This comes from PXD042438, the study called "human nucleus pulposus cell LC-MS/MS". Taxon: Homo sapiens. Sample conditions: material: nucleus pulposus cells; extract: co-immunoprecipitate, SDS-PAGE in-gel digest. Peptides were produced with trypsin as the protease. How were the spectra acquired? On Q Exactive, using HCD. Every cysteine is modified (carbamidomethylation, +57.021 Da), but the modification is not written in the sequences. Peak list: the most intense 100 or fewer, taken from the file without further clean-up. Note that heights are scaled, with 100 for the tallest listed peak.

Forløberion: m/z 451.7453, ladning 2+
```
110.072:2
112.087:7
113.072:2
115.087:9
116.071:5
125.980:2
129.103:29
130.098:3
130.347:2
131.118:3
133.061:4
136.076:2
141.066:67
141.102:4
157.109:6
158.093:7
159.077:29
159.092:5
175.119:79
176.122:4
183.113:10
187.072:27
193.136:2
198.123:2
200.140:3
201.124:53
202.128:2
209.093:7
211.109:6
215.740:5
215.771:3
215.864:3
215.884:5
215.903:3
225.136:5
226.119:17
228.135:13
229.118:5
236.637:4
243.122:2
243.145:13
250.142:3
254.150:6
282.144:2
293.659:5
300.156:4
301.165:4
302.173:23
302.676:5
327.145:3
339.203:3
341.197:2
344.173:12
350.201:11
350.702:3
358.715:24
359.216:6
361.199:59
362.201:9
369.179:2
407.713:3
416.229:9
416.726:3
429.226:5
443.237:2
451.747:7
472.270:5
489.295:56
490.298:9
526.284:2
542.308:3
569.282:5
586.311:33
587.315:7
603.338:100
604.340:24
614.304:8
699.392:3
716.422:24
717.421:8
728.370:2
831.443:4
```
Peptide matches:
1. ADINKWR - 0.99
Mods: none; Chemical formula: C40H63N13O11; Error: -1.1 ppm; Explained intensity: 74%; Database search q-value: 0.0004; Species: Homo sapiens; Observed mass: 901.476 Da; Stretches of unproven order: none
Labelled peaks:
| m/z | ion |
|---|---|
| 603.338 | y4 |
| 175.119 | y1 |
| 361.199 | y2 |
| 489.295 | y3 |
| 201.124 | DI-CO internal |
| 586.311 | y4-NH3 |
| 159.077 | a2 |
| 187.072 | b2 |
| 716.422 | y5 |
| 604.340 | y4 isotope |
| 358.715 | y5++ |
| 302.173 | y4++ |
| 243.145 | NK internal |
| 228.135 | IN internal |
| 344.173 | y2-NH3 |
| 350.201 | y5-NH3++ |
| 490.298 | y3 isotope |
| 416.229 | y6++ |
| 362.201 | y2 isotope |
| 717.421 | y5 isotope |
| 451.747 | parent++ |
| 587.315 | y4-NH3 isotope |
| 112.087 | imm R-NH3 |
| 158.093 | y1-NH3 |
| 359.216 | y5++ isotope |
| 157.109 | y1-H2O |
| 429.226 | NKW internal |
| 159.092 | imm W |
| 293.659 | y4-NH3++ |
| 472.270 | y3-NH3 |
| 302.676 | y4++ isotope |
| 229.118 | DI internal |
| 831.443 | y6 |
| 300.156 | b3 |
| 176.122 | y1 isotope |
| 407.713 | y6-NH3++ |
| 699.392 | y5-NH3 |
| 350.702 | y5-NH3++ isotope |
| 542.308 | INKW internal |
| 200.140 | IN-CO internal |
| 202.128 | DI-CO internal isotope |
| 282.144 | b3-H2O |
| 728.370 | b6 |
| 443.237 | parent-NH3++ |